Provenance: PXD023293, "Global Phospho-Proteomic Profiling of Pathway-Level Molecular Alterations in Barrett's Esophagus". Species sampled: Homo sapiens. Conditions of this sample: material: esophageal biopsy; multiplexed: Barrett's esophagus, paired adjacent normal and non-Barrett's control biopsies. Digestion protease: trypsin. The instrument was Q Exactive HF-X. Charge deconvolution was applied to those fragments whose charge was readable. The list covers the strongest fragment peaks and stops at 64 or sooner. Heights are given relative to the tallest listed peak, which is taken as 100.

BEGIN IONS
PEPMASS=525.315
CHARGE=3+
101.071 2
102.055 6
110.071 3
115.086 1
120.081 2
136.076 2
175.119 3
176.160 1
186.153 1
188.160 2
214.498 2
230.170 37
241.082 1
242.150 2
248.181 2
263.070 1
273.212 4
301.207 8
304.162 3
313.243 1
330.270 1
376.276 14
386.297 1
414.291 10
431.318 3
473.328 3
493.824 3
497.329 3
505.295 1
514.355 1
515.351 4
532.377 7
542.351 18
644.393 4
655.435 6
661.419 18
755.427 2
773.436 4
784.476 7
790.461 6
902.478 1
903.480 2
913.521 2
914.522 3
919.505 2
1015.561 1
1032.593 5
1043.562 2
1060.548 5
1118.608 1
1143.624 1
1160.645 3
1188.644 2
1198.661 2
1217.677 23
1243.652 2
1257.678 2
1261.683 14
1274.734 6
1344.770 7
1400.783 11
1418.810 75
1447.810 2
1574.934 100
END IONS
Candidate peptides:
#1 [TMT6plex]-ALQLEEERK[TMT6plex] - 99%
Elemental formula: C63[13C]8H122N16[15N]2O21
Theoretical neutral mass: 1572.9241 Da
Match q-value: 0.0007
Measured neutral mass: 1572.923 Da
Fragment assignments: immonium Q = 101.071, immonium E = 102.055, cleaved tag = 230.170, a1 = 273.212, b1 = 301.207, y1 = 376.276, a2 = 386.297, b2 = 414.291, a3 = 514.355, y2-17 = 515.351, y2 = 532.377, b3 = 542.351, y3-17 = 644.393, b4 = 655.435, y3 = 661.419, y4-17 = 773.436, b5 = 784.476, y4 = 790.461, y5-17 = 902.478, b6 = 913.521, y5 = 919.505, y6-17 = 1015.561, y6 = 1032.593, y7-17 = 1143.624, y7 = 1160.645, b8 = 1198.661